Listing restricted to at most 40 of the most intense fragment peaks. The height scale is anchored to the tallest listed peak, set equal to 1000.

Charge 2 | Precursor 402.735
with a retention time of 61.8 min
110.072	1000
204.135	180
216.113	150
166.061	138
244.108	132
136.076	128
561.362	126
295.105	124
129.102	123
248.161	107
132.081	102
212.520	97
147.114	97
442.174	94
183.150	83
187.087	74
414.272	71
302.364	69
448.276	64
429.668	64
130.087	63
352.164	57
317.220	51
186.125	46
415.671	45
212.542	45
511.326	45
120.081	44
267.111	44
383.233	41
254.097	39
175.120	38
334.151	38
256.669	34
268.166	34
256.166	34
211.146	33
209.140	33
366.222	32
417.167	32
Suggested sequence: GWITVTK (good)
Modifications: none
Calculated monoisotopic mass: 803.4541 Da
Intensity explained: 22%
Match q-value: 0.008
Protein: Nucleus-vacuole junction protein 2 (NVJ2, Q06833)
Species: Saccharomyces cerevisiae
Order not shown by the fragments: G1-W2, T4-V5
Annotated peaks: 129.102 [y1-H2O]; 130.087 [y1-NH3]; 147.114 [y1]; 216.113 [a2]; 244.108 [b2]; 248.161 [y2]; 448.276 [y4]; 561.362 [y5]

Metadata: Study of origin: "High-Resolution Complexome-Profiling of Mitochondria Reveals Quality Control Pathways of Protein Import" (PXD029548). Source organism: Saccharomyces cerevisiae. Mitochondria (1 mg) isolated by differential centrifugation, solubilised in 1% digitonin, separated by blue native gradient PAGE, cryo-sliced (300 µm); slices digested and analysed by LC-MS/MS on an Orbitrap Exploris 480. Recorded for this sample: material: isolated mitochondria; extract: digitonin-solubilised protein complexes, blue native gel slice; fraction: gel slice 113. For digestion, trypsin was used. Mass spectrometer: Orbitrap Exploris 480.